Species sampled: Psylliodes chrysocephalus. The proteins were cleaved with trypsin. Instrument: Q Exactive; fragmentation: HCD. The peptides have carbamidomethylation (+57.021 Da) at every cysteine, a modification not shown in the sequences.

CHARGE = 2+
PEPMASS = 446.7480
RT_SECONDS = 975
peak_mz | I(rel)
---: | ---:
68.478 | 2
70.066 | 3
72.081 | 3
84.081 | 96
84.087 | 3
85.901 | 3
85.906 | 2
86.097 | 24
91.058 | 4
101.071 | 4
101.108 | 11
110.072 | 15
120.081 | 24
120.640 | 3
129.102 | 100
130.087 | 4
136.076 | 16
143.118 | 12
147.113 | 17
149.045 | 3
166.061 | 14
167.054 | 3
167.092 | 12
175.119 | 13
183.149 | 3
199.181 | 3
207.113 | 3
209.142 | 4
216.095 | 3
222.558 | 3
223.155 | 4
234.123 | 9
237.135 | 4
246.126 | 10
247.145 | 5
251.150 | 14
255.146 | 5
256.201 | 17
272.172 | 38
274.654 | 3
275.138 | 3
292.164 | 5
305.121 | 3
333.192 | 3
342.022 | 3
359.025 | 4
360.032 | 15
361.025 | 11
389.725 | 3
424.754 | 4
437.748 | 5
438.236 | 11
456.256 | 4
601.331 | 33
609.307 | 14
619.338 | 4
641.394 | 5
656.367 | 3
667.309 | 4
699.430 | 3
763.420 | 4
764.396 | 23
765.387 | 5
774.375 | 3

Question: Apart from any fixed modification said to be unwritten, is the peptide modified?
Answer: None.

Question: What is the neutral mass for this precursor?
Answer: Result 891.481 Da; calc: (m/z − 1.00728) × 2.

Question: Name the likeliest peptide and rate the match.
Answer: KYSLEPR
Assignment confidence: high

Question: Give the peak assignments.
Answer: 175.119 (y1), 272.172 (y2), 601.331 (y5), 764.396 (y6), 292.164 (b2), 255.146 (y2-NH3), 275.138 (b2-NH3), 101.108 (a1), 438.236 (p-NH3++), 70.066 (imm(P)), 84.081 (imm(K-NH3)), 86.097 (imm(L/I)), 136.076 (imm(Y))

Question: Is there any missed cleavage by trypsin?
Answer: The chain stayed uncut after K1, which makes 1.

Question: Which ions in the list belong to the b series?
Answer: b2.

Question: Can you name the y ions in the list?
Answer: y1, y2, y5 and y6.

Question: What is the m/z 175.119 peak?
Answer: mz=175.119; ion=y1; description=the last residue (R), charge 1+